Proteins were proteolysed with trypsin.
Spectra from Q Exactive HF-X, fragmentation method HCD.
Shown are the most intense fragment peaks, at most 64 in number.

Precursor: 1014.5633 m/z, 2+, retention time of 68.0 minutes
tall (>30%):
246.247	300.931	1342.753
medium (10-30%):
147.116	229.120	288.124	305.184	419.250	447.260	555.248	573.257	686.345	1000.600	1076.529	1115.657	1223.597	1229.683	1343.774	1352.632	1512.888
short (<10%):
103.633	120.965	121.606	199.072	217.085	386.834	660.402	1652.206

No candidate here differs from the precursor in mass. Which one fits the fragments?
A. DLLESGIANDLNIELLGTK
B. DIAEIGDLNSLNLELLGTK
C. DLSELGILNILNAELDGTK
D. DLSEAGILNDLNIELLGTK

Candidate D.

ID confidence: 0.99
Assigned peaks: 1342.75 [y12], 1229.68 [y11], 305.18 [y3], 1512.89 [y14], 573.26 [b6], 555.25 [b6-H2O], 229.12 [b2], 686.35 [b7], 1000.60 [y9], 288.12 [internal SEA], 147.12 [y1], 1115.66 [y10], 660.40 [y6]